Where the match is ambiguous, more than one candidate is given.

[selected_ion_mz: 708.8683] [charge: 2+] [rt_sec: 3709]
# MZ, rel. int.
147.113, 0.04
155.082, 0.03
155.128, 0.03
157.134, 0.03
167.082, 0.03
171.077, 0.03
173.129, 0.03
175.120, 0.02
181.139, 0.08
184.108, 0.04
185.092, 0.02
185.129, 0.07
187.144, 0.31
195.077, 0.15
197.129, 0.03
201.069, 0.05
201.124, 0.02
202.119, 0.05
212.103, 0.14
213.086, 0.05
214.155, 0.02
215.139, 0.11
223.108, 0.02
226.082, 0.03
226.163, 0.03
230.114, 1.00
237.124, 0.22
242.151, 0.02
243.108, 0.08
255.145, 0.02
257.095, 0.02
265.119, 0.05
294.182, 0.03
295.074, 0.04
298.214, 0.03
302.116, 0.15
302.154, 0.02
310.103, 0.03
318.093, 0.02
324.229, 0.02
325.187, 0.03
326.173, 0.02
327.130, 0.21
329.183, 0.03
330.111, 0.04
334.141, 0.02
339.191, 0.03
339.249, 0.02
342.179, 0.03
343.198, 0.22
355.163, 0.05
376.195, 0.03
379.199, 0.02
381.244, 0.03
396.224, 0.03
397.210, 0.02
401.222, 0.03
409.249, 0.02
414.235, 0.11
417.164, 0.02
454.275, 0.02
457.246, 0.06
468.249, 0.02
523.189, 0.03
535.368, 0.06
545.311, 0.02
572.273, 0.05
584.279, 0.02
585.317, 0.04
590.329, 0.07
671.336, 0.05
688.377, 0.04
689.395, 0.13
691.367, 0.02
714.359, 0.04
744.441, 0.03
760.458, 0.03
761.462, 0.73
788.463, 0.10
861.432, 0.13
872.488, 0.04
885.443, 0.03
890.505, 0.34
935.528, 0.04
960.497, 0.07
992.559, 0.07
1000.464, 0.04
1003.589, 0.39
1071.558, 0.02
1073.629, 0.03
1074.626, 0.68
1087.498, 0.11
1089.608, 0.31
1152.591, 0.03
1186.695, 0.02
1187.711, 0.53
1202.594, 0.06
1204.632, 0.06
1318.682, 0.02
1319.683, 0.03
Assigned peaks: 155.128 is y1 +K(+8), 226.163 is y2 +A, 339.249 is y3 +I, 454.275 is y4 +D, 585.317 is y5 +M, 714.359 is y6 +E, 861.432 is y7 +F, 960.497 is y8 +V, 1202.594 is y10 +NQ, 215.139 is b2 +TI, 329.183 is b3 +N, 457.246 is b4 +Q, 197.129 is b2-H2O, 187.144 is a2
Assignment: TINQVFEMDIAK(+8)
Estimated probability: 0.90
Chemical formula: C56[13C]6H101N13[15N]2O20S | Theoretical neutral mass: 1415.7210 Da | Precursor error: +0.7 ppm | Share of listed intensity explained: 11% | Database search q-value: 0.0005 | Protein match: TBC1 domain family member 1 (TBC1D1, Q86TI0) | Protein's organism: Homo sapiens | Order not shown by the fragments: T1-I2

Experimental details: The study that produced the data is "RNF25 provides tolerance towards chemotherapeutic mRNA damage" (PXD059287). Organism: Homo sapiens. Sample conditions: strain: HAP1; material: cells; dose: 5 µM; time: 4 hours; extract: diGly (ubiquitin remnant) peptide enrichment. The digestion used trypsin. Measured on Q Exactive Plus (HCD).